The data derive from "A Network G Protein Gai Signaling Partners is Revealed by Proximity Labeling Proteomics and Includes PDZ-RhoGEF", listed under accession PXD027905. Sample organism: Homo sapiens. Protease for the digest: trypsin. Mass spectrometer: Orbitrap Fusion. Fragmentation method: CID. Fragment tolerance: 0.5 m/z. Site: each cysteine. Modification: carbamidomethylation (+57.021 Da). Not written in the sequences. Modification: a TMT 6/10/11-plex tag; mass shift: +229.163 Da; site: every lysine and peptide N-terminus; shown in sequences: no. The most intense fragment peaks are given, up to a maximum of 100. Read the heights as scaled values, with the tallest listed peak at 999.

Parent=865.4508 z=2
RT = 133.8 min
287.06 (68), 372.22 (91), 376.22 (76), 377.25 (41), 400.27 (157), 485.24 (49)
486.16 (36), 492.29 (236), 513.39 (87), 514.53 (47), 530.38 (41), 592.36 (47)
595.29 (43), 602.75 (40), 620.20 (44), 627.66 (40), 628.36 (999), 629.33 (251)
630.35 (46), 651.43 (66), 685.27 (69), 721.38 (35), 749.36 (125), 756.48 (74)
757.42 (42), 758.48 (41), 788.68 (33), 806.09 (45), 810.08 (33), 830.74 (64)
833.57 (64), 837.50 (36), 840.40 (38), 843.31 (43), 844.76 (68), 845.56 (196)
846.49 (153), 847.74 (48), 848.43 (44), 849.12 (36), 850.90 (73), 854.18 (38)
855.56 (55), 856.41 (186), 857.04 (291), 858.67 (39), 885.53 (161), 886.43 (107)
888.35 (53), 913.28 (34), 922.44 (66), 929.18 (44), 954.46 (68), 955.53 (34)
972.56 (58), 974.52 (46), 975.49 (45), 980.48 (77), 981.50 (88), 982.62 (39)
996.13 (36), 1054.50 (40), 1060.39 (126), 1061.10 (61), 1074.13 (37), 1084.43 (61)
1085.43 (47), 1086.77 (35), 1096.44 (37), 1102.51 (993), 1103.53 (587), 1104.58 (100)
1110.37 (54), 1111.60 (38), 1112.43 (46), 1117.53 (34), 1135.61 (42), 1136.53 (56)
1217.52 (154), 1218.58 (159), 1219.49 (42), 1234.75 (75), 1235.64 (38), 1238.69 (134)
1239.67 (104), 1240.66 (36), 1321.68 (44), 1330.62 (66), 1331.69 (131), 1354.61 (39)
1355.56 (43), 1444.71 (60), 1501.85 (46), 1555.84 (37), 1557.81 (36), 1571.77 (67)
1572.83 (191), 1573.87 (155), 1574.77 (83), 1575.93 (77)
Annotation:
372.22 → a2
400.27 → b2
513.39 → b3
595.29 → y5
628.36 → b4
629.33 → b4 isotope
756.48 → b6
757.42 → b6 isotope
845.56 → y7
856.41 → precursor-H2O^2
885.53 → b7
886.43 → b7 isotope
954.46 → b8-H2O
955.53 → b8-H2O isotope
972.56 → b8
974.52 → y8
1084.43 → y10-H2O
1102.51 → y10
1103.53 → y10 isotope
1117.53 → b9-H2O
1135.61 → b9
1217.52 → y11
1234.75 → b10
1235.64 → b10 isotope
1321.68 → b11
1330.62 → y12
1555.84 → b13
Rank 1: GLIDGAESYVSFSR, very strong
Modified residues: only the fixed ones
Elemental formula: C74[13C]4H121N18[15N]O25
Error: -0.9 ppm
Backbone bonds with an ion: 10 of 13
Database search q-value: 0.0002
Taxon: Homo sapiens
Residues the ladder does not order: G1-L2, G5-A6, F12-S13